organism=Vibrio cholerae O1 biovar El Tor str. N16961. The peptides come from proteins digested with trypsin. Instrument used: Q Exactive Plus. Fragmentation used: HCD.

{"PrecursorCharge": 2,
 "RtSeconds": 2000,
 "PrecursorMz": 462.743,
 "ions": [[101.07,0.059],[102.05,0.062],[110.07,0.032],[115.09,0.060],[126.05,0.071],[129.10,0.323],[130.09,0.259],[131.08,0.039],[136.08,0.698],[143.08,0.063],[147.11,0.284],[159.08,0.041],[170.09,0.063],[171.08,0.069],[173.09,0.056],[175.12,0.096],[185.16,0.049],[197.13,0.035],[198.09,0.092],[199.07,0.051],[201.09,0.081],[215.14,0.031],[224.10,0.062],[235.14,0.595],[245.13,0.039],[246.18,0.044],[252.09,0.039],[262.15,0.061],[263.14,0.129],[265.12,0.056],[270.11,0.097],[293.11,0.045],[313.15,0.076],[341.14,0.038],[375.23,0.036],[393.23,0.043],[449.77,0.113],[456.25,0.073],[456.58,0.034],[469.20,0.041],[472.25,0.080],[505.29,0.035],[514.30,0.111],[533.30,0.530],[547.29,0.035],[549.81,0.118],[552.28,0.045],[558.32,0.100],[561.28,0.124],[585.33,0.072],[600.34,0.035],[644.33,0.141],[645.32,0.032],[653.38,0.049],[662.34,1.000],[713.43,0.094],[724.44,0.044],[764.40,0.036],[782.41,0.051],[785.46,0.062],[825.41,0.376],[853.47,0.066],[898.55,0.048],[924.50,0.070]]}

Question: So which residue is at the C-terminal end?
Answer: Arginine, symbol R.

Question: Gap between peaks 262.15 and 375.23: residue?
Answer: Subtraction gives 113.08, which matches the residue mass of leucine or isoleucine (L/I) (113.08).

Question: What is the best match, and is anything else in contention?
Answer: VYEGTLSR
Chance of being right: 99%
Other possibilities: nothing close

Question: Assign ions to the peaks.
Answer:
175.12 y1 +R
262.15 y2 +S
375.23 y3 +L
533.30 y5 +GT
662.34 y6 +E
825.41 y7 +Y
263.14 b2 +VY
644.33 y6-H2O
245.13 b2-H2O
645.32 b6-H2O
235.14 a2
131.08 int GT-CO
159.08 int GT
197.13 int TL-H2O
215.14 int TL
265.12 int YE-CO
293.11 int YE
102.05 immonium E
136.08 immonium Y

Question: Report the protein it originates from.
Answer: Toxin coregulated pilus biosynthesis protein F (tcpF, P0C6Q5), residues 213 to 220.